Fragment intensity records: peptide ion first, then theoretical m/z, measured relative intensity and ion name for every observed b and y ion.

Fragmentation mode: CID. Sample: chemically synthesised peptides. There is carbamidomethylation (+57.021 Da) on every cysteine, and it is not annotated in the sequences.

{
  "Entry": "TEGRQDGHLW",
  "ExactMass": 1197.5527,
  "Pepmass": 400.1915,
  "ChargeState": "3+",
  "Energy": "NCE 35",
  "peaks": [[484.738,1.00,"y(8)(2+)"],[549.260,0.18,"y(9)(2+)"],[231.098,0.15,"b(2)"],[497.739,0.11,"b(9)(2+)"],[441.197,0.08,"b(8)(2+)"],[205.097,0.05,"y(1)"],[318.181,0.05,"y(2)"],[512.262,0.02,"y(4)"],[344.156,0.01,"b(6)(2+)"]]
}

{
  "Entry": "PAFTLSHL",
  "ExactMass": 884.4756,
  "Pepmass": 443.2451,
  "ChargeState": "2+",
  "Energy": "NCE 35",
  "peaks": [[717.393,1.00,"y(6)"],[377.698,0.52,"b(7)(2+)"],[169.097,0.40,"b(2)"],[570.325,0.37,"y(5)"],[788.430,0.25,"y(7)"],[356.193,0.16,"y(3)"],[316.166,0.15,"b(3)"],[469.277,0.15,"y(4)"],[269.161,0.10,"y(2)"],[417.213,0.07,"b(4)"],[754.388,0.07,"b(7)"],[530.297,0.05,"b(5)"],[617.329,0.05,"b(6)"],[359.200,0.03,"y(6)(2+)"],[132.102,0.01,"y(1)"]]
}

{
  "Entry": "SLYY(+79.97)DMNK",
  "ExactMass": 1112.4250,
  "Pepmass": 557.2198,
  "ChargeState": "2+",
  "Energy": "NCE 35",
  "peaks": [[913.316,1.00,"y(6)"],[457.162,0.36,"y(6)(2+)"],[750.253,0.22,"y(5)"],[201.123,0.14,"b(2)"],[364.187,0.05,"b(3)"],[507.223,0.04,"y(4)"],[513.704,0.03,"y(7)(2+)"],[392.196,0.02,"y(3)"],[607.216,0.02,"b(4)"],[722.243,0.02,"b(5)"],[967.327,0.02,"b(7)"],[853.284,0.01,"b(6)"]]
}

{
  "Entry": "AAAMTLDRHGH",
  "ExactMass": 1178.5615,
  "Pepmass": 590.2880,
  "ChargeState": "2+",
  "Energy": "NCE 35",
  "peaks": [[519.251,1.00,"y(9)(2+)"],[506.258,0.93,"y(4)"],[1024.499,0.83,"b(10)"],[835.417,0.73,"y(7)"],[512.753,0.56,"b(10)(2+)"],[967.478,0.55,"b(9)"],[484.243,0.45,"b(9)(2+)"],[621.285,0.41,"y(5)"],[734.369,0.39,"y(6)"],[830.419,0.32,"b(8)"],[483.732,0.30,"y(8)(2+)"],[674.318,0.29,"b(7)"],[213.098,0.26,"y(2)"],[559.291,0.26,"b(6)"],[418.212,0.24,"y(7)(2+)"],[350.157,0.21,"y(3)"],[214.119,0.19,"b(3)"],[554.769,0.19,"y(10)(2+)"],[446.207,0.09,"b(5)"],[966.457,0.09,"y(8)"],[345.159,0.05,"b(4)"],[1037.495,0.05,"y(9)"],[311.146,0.04,"y(5)(2+)"],[367.688,0.03,"y(6)(2+)"],[415.713,0.03,"b(8)(2+)"]]
}

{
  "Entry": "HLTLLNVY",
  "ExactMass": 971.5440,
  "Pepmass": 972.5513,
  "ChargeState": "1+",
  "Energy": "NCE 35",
  "peaks": [[791.477,1.00,"b(7)"],[692.409,0.23,"b(6)"],[578.366,0.20,"b(5)"],[465.282,0.04,"b(4)"],[722.408,0.04,"y(6)"],[352.198,0.03,"b(3)"]]
}

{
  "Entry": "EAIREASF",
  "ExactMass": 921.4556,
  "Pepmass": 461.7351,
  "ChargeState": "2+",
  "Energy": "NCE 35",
  "peaks": [[453.198,1.00,"y(4)"],[379.196,0.75,"b(7)(2+)"],[253.118,0.53,"y(2)"],[166.086,0.44,"y(1)"],[670.352,0.28,"b(6)"],[757.384,0.15,"b(7)"],[201.087,0.14,"b(2)"],[609.299,0.11,"y(5)"],[722.383,0.09,"y(6)"],[235.640,0.07,"b(4)(2+)"],[361.695,0.03,"y(6)(2+)"],[314.171,0.02,"b(3)"],[324.155,0.02,"y(3)"],[397.214,0.02,"y(7)(2+)"],[470.272,0.02,"b(4)"],[599.315,0.02,"b(5)"]]
}

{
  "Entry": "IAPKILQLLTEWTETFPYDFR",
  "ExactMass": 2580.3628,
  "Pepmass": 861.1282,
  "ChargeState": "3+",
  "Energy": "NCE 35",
  "peaks": [[697.330,1.00,"y(5)"],[844.399,0.58,"y(6)"],[943.027,0.51,"b(16)(2+)"],[945.446,0.25,"y(7)"],[754.448,0.22,"b(13)(2+)"],[1074.489,0.21,"y(8)"],[1175.537,0.15,"y(9)"],[818.969,0.13,"b(14)(2+)"],[1220.761,0.13,"b(11)"],[703.924,0.12,"b(12)(2+)"],[1130.599,0.11,"b(19)(2+)"],[764.503,0.10,"b(7)"],[877.587,0.09,"b(8)"],[990.671,0.09,"b(9)"],[991.554,0.08,"b(17)(2+)"],[322.187,0.07,"y(2)"],[681.312,0.07,"y(10)(2+)"],[745.833,0.07,"y(11)(2+)"],[852.899,0.06,"y(13)(2+)"],[869.493,0.06,"b(15)(2+)"],[600.278,0.05,"y(4)"],[796.357,0.05,"y(12)(2+)"],[1204.133,0.05,"b(20)(2+)"],[1361.616,0.05,"y(10)"],[410.276,0.04,"b(4)"],[636.444,0.04,"b(6)"],[1073.085,0.04,"b(18)(2+)"],[1091.719,0.04,"b(10)"],[437.214,0.03,"y(3)"],[439.297,0.03,"b(8)(2+)"],[495.839,0.03,"b(9)(2+)"],[523.360,0.03,"b(5)"],[537.748,0.03,"y(8)(2+)"],[1406.841,0.03,"b(12)"],[546.363,0.02,"b(10)(2+)"],[973.470,0.02,"y(15)(2+)"],[282.181,0.01,"b(3)"],[422.703,0.01,"y(6)(2+)"],[588.272,0.01,"y(9)(2+)"],[610.884,0.01,"b(11)(2+)"],[909.441,0.01,"y(14)(2+)"],[1234.647,0.01,"y(20)(2+)"],[1591.706,0.01,"y(12)"]]
}

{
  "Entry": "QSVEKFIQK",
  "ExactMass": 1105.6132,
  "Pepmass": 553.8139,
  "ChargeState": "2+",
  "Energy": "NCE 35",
  "peaks": [[535.324,1.00,"y(4)"],[489.785,0.29,"y(8)(2+)"],[663.419,0.29,"y(5)"],[960.515,0.29,"b(8)"],[480.761,0.14,"b(8)(2+)"],[719.372,0.14,"b(6)"],[792.461,0.14,"y(6)"]]
}

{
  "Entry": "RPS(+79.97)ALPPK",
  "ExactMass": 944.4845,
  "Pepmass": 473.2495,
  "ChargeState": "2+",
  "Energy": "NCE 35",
  "peaks": [[454.302,1.00,"y(4)"],[341.218,0.43,"y(3)"],[605.281,0.38,"b(5)"],[254.161,0.24,"b(2)"],[692.338,0.15,"y(6)"],[244.166,0.08,"y(2)"],[421.160,0.07,"b(3)"],[525.340,0.06,"y(5)"],[147.113,0.05,"y(1)"],[351.670,0.05,"b(6)(2+)"],[395.199,0.05,"y(7)(2+)"],[702.333,0.05,"b(6)"],[303.144,0.04,"b(5)(2+)"],[400.197,0.04,"b(7)(2+)"],[492.197,0.04,"b(4)"],[346.673,0.03,"y(6)(2+)"],[799.386,0.03,"b(7)"],[263.173,0.02,"y(5)(2+)"],[789.391,0.01,"y(7)"]]
}

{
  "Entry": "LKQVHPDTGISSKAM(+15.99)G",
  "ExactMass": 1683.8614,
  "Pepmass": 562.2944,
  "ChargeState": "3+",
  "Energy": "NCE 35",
  "peaks": [[540.255,1.00,"y(11)(2+)"],[722.348,0.49,"y(14)(2+)"],[606.372,0.43,"b(5)"],[596.271,0.41,"y(6)"],[545.306,0.37,"b(10)(2+)"],[409.730,0.17,"b(7)(2+)"],[488.764,0.13,"b(9)(2+)"],[509.239,0.13,"y(5)"],[658.319,0.13,"y(13)(2+)"],[867.424,0.12,"y(9)"],[608.785,0.11,"y(12)(2+)"],[766.376,0.11,"y(8)"],[786.396,0.11,"y(15)(2+)"],[242.186,0.07,"b(2)"],[460.253,0.07,"b(8)(2+)"],[469.313,0.06,"b(4)"],[588.822,0.06,"b(11)(2+)"],[709.355,0.06,"y(7)"],[1079.504,0.06,"y(11)"],[696.386,0.05,"b(13)(2+)"],[235.160,0.04,"b(4)(2+)"],[731.904,0.04,"b(14)(2+)"],[434.216,0.03,"y(9)(2+)"],[976.521,0.03,"b(9)"],[223.075,0.02,"y(2)"],[294.112,0.02,"y(3)"],[352.216,0.02,"b(6)(2+)"],[370.245,0.02,"b(3)"],[383.692,0.02,"y(8)(2+)"],[422.207,0.02,"y(4)"],[491.729,0.02,"y(10)(2+)"],[818.452,0.02,"b(7)"],[982.451,0.02,"y(10)"],[1089.605,0.02,"b(10)"],[355.181,0.01,"y(7)(2+)"],[632.338,0.01,"b(12)(2+)"],[919.500,0.01,"b(8)"]]
}

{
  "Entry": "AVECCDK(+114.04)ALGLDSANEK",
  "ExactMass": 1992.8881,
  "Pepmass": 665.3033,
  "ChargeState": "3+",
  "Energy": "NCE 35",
  "peaks": [[833.400,1.00,"y(8)"],[912.399,0.74,"y(15)(2+)"],[581.255,0.46,"b(9)(2+)"],[548.267,0.28,"y(5)"],[802.856,0.27,"b(14)(2+)"],[776.378,0.26,"y(7)"],[847.877,0.22,"y(14)(2+)"],[609.766,0.19,"b(10)(2+)"],[473.746,0.16,"y(9)(2+)"],[723.821,0.16,"b(12)(2+)"],[767.862,0.15,"y(13)(2+)"],[946.484,0.15,"y(9)"],[509.264,0.14,"y(10)(2+)"],[524.713,0.13,"b(8)(2+)"],[1048.419,0.13,"b(8)"],[390.198,0.09,"y(3)"],[461.235,0.08,"y(4)"],[735.244,0.07,"b(6)"],[859.877,0.07,"b(15)(2+)"],[620.217,0.06,"b(5)"],[460.186,0.05,"b(4)"],[630.333,0.05,"y(11)(2+)"],[977.382,0.05,"b(7)"],[687.847,0.04,"y(12)(2+)"],[924.399,0.04,"b(16)(2+)"],[1017.521,0.04,"y(10)"],[1161.503,0.04,"b(9)"],[300.155,0.03,"b(3)"],[388.693,0.03,"y(7)(2+)"],[489.194,0.03,"b(7)(2+)"],[276.155,0.02,"y(2)"],[417.204,0.02,"y(8)(2+)"],[1218.524,0.02,"b(10)"]]
}

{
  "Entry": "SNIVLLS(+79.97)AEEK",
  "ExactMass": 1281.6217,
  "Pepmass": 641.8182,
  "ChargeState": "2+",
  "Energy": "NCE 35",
  "peaks": [[869.402,1.00,"y(7)"],[968.470,0.86,"y(8)"],[756.318,0.64,"y(6)"],[414.235,0.62,"b(4)"],[527.319,0.61,"b(5)"],[315.166,0.50,"b(3)"],[202.082,0.26,"b(2)"],[476.235,0.23,"y(4)"],[598.302,0.22,"y(10)(2+)"],[276.155,0.19,"y(2)"],[1081.554,0.18,"y(9)"],[1136.523,0.14,"b(10)"],[541.281,0.13,"y(9)(2+)"],[405.198,0.11,"y(3)"],[1007.481,0.11,"b(9)"],[484.739,0.03,"y(8)(2+)"],[807.401,0.03,"b(7)"],[878.438,0.02,"b(8)"],[322.120,0.01,"y(5)(2+)"],[435.204,0.01,"y(7)(2+)"]]
}

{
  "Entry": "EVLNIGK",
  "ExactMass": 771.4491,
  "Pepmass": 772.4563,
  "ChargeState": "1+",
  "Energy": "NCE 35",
  "peaks": [[569.329,1.00,"b(5)"],[456.245,0.86,"b(4)"],[544.345,0.75,"y(5)"],[431.261,0.58,"y(4)"],[317.218,0.34,"y(3)"],[643.414,0.34,"y(6)"],[626.351,0.22,"b(6)"],[342.202,0.14,"b(3)"],[229.118,0.05,"b(2)"]]
}